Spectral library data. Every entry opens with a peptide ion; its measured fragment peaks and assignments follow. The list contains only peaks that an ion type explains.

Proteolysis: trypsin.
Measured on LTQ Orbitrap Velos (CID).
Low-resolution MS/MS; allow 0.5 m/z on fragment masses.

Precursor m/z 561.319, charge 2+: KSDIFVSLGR
314.2,613 b3-NH3
426.2,679 b4-H2O
432.3,2607 y4
433.2,576 y4 M+1
444.3,1022 b4
531.4,2573 y5
532.4,726 y5 M+1
552.5,10000 precursor-H2O++
591.4,612 b5
678.4,6362 y6
679.5,2045 y6 M+1
690.4,1002 b6
791.5,3120 y7
792.5,1481 y7 M+1
906.5,2937 y8
907.5,1181 y8 M+1
975.6,859 y9-H2O
993.5,6855 y9
994.5,2781 y9 M+1
Probability correct: 0.99

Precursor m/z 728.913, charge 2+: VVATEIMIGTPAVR
442.2,6011 y4
543.3,6016 y5
583.3,1383 y6-NH3
600.3,9722 y6
613.3,2302 b6
695.4,1661 y7-H2O
713.4,3188 y7
719.7,10000 precursor-H2O++
744.5,2139 b7
839.4,2761 b8-H2O
844.4,3914 y8
857.4,7651 b8
914.6,4922 b9
957.5,2073 y9
1015.5,4592 b10
1282.6,966 b13
Probability correct: 0.99

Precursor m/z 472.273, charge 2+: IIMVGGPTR
199.1,1775 a2
227.1,2308 b2
358.2,1495 b3
359.2,1503 y7++
373.2,327 y3
429.2,788 a4
430.2,1392 y4
457.3,2460 b4
463.3,1498 precursor-H2O++
487.3,5815 y5
488.3,405 y5 M+1
514.2,915 b5
568.4,307 y6-H2O
569.3,334 y6-NH3
571.4,304 b6
586.3,3000 y6
717.4,10000 y7
830.4,370 y8
Probability correct: 0.99

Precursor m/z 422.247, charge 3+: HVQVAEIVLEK
233.1,10000 b4++
268.2,9778 b5++
276.2,1545 y2
301.2,2316 y5++
365.3,5199 b3
389.3,8621 y3
401.4,2620 y7++
438.9,4096 b8++
464.3,9043 b4
465.4,1223 b4 M+1
488.4,5550 y4
489.3,1814 y4 M+1
535.3,2719 b5
601.4,3949 y5
602.4,1340 y5 M+1
664.4,4557 b6
730.5,9654 y6
731.6,2276 y6 M+1
Probability correct: 0.99